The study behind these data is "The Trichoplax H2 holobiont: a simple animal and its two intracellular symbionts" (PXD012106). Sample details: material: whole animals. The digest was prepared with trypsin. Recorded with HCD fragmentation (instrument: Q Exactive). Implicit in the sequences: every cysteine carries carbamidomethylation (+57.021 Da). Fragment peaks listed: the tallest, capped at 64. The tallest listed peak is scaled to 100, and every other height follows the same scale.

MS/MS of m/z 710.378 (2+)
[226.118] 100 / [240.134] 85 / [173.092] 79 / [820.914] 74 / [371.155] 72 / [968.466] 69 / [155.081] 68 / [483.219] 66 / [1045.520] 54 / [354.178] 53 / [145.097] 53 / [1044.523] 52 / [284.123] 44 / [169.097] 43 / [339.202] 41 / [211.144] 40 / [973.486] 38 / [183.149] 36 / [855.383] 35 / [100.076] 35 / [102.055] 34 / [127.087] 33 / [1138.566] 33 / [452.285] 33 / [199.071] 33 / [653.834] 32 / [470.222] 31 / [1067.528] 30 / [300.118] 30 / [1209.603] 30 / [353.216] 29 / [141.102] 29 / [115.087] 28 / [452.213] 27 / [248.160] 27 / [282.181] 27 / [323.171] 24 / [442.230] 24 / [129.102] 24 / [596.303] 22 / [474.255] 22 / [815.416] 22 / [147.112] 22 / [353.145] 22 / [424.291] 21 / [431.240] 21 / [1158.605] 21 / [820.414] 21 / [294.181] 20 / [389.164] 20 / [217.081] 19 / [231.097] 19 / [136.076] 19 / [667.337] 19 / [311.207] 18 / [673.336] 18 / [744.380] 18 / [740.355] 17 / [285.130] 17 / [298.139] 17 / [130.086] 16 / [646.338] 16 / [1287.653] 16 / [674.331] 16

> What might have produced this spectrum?
LPAAVIDNGTGYTK - very high

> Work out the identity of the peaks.
129.102 y1-H2O, 130.086 y1-NH3, 136.076 imm. Y, 147.112 y1, 183.149 a2, 211.144 b2, 240.134 internal PAA, 248.160 y2, 282.181 b3, 339.202 internal PAAV, 353.216 b4, 424.291 a5, 442.230 internal VIDN, 452.285 b5, 596.303 y12-H2O²⁺, 653.834 y13²⁺, 740.355 y7, 855.383 y8, 968.466 y9, 1067.528 y10, 1138.566 y11, 1209.603 y12
Apparently also in the isolation window: ATESVPQQEIASAAANQHFK [z=3] - 173.092 b2, 294.181 y2, 389.164 b4, 431.240 y3, 673.336 y5, 744.380 y6, 815.416 y7, 973.486 y9, 1044.523 y10